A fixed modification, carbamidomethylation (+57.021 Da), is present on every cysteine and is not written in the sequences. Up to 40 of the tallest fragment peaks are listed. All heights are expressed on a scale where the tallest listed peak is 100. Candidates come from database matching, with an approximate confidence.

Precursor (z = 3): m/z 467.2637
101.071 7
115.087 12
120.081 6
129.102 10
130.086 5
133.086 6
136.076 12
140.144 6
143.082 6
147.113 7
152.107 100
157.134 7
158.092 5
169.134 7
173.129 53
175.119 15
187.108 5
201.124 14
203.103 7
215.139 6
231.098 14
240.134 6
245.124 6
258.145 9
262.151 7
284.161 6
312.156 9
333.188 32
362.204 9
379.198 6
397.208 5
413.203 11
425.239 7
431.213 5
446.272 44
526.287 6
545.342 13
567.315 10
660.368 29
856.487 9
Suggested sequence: SLTEIK[Crotonyl]DVLASR
Posterior probability: 0.99
Competing matches: -
Modifications: crotonylation on K6
Calculated monoisotopic mass: 1398.7718 Da
Matched intensity: 57%
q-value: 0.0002
Measured neutral mass: 1398.769 Da
Fragment ions:
173.129: a2
446.272: y4
333.188: y3
660.368: y6
175.119: y1
231.098: TE internal
201.124: b2
545.342: y5
413.203: b4-H2O
312.156: K[Crotonyl]D internal
362.204: b6-NH3++
856.487: y7
262.151: y2
203.103: TE-CO internal
425.239: IK[Crotonyl]D internal
245.124: y2-NH3
284.161: b3-H2O
526.287: b5-H2O
215.139: LT internal
158.092: y1-NH3
431.213: b4

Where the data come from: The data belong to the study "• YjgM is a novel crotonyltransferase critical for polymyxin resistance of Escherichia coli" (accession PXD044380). Organism: Escherichia coli. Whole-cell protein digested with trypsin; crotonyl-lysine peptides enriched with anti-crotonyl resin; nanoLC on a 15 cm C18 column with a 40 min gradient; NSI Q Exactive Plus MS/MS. Experimental condition: material: whole-cell protein; genotype: wild type; extract: crotonyl-lysine peptide enrichment. Protease used: trypsin. Frag. method: HCD.